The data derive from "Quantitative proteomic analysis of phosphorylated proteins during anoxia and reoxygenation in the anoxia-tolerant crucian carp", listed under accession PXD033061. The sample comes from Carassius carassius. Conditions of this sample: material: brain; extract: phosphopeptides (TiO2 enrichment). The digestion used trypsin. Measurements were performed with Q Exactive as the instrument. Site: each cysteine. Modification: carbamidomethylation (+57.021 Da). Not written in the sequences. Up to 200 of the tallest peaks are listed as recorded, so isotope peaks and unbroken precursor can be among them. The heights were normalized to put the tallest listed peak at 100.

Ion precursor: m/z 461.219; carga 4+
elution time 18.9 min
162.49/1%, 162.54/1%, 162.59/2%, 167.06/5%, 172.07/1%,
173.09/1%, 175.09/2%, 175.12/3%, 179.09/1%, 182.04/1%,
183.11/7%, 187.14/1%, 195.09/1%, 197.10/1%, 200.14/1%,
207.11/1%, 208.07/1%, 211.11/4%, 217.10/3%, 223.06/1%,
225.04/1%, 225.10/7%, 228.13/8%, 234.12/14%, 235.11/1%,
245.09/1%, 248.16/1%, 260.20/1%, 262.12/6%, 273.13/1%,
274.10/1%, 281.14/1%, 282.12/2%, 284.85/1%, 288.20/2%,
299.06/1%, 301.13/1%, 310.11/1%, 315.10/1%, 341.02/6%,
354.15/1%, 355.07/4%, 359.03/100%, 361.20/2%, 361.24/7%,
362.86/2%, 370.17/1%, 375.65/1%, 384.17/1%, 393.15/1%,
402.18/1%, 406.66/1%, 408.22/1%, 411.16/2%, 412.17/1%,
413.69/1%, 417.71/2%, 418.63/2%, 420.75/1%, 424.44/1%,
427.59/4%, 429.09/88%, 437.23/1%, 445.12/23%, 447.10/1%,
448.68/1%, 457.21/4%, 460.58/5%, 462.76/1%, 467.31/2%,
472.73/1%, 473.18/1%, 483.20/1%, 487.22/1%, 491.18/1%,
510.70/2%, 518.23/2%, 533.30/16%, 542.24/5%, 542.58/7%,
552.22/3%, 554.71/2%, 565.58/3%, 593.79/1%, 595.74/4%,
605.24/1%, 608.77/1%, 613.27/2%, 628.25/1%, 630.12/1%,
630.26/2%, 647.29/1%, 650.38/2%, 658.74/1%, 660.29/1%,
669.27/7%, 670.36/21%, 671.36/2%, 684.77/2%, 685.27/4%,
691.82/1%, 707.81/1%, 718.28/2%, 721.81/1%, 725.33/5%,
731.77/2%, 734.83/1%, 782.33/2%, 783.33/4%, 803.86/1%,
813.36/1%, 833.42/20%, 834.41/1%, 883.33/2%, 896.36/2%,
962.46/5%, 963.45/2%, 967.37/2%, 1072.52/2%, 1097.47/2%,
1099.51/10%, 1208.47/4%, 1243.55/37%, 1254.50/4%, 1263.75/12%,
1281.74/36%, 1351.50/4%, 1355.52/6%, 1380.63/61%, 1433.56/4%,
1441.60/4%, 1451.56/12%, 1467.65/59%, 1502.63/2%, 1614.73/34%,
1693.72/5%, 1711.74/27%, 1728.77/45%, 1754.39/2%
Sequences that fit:
1. LNFSHGSHEYHGDTIK | 99%
PTMs: none
Elemental formula: C81H116N24O26
Calculated mass: 1840.8493 Da
Bond coverage: 13 of 15
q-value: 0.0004
Order not shown by the fragments: G12-D13, I15-K16
Labelled peaks: y12 at 1380.63, y13 at 1467.65, y15 at 1728.77, y11 at 1243.55, y14 at 1614.73, y15-NH3 at 1711.74, y6 at 670.36, y7 at 833.42, y5 at 533.30, internal-NF-CO at 234.12, y9 at 1099.51, b2 at 228.13, y3 at 361.24, internal-SH at 225.10, internal-NF at 262.12, y8 at 962.46, b7-H2O at 725.33, b14-NH3++ at 783.33, b2-NH3 at 211.11, internal-FS-H2O at 217.10, internal-GSHE at 411.16, y6 13C at 671.36, internal-SHG at 282.12, y11-H2O++ at 613.27, y2 at 260.20, internal-YH at 301.13, internal-HGD at 310.11, y10++ at 593.79, a2 at 200.14, internal-HG at 195.09, internal-SH-CO at 197.10, y8-H2O++ at 472.73, internal-GDT at 274.10, internal-FS-CO at 207.11, internal-YH-CO at 273.13, internal-FS at 235.11, internal-GSHE 13C at 412.17